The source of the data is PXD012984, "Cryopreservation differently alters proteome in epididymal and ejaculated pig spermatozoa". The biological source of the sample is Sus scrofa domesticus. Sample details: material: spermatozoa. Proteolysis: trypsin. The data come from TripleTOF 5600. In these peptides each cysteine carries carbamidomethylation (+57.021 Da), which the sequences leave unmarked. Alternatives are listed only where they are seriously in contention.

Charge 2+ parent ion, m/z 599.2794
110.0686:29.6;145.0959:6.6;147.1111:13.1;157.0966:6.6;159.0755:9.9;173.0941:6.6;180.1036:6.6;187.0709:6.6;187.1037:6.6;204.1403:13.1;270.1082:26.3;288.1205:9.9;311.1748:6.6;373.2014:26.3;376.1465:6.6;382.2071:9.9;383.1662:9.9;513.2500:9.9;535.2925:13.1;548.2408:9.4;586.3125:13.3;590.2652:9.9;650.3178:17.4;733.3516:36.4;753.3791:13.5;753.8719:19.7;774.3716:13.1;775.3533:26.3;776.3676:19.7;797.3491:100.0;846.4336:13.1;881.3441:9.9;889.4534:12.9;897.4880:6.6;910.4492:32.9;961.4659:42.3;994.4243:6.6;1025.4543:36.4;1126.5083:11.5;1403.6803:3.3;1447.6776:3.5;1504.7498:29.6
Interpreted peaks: y1 (147.1111); y5 (535.2925); y6 (650.3178); y7 (797.3491); y8 (910.4492); y9 (1025.4543); y10 (1126.5083); b2 (173.0941); b3 (288.1205); b5 (548.2408); b8 (881.3441); b9 (994.4243); y7-CH4SO (733.3516); y9-CH4SO (961.4659); b3-H2O (270.1082); a2 (145.0959); precursor-H2O^2 (590.2652); internal-DA-CO (159.0755); internal-DA (187.0709)
Peptide: ATDIM(ox)DAM(ox)LGK (secure, 99%)
Modified residues: oxidation on M5 and oxidation on M8
Elemental formula: C48H84N12O19S2
Monoisotopic mass: 1196.5417 Da
Intensity explained: 57%
Bonds covered: 9 of 10
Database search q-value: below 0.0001
Observed mass: 1196.544 Da
Order taken from the database: A7-M8